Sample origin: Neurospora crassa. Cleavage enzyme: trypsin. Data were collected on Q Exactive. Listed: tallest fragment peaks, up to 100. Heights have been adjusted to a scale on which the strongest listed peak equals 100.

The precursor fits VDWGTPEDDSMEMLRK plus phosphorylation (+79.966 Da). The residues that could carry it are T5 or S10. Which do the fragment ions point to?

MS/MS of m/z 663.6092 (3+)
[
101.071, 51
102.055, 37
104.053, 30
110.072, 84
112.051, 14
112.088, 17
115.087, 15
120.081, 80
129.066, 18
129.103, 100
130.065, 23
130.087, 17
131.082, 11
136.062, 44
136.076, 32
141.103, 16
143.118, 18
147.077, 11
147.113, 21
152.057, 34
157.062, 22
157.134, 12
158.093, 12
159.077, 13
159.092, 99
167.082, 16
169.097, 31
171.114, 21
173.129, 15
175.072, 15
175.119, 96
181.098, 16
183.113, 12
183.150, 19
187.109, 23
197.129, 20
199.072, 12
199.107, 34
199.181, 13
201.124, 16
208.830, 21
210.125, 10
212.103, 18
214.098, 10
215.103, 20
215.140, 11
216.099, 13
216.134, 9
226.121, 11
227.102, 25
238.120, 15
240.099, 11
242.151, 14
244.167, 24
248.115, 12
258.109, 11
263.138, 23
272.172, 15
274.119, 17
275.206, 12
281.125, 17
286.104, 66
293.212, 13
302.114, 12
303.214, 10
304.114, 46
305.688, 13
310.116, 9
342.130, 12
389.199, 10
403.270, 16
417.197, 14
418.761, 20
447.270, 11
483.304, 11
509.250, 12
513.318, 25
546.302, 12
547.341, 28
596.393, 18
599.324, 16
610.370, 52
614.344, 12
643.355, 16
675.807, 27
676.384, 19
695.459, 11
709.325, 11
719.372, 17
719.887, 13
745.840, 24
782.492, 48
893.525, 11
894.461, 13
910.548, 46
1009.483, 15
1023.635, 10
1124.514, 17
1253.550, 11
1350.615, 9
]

Evidence: y11++ at 675.807, y8 at 1009.483 and y9 at 1124.514. Fits T5. Does not fit S10. The site is T5, and the peptide is written VDWGT[Phospho]PEDDSMEMLRK.

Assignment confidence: 0.99
Peaks accounted for:
y1-H2O: 129.103
immonium W: 159.092
immonium E: 102.055
immonium M: 104.053
y4: 547.341
y11++: 675.807
y13-H3PO4++: 745.840
a2: 187.109
y1: 147.113
b2: 215.103
y5: 676.384
y1-NH3: 130.087
y9: 1124.514
immonium R-NH3: 112.088
y8: 1009.483
y7: 894.461
y10: 1253.550
y2: 303.214
y11: 1350.615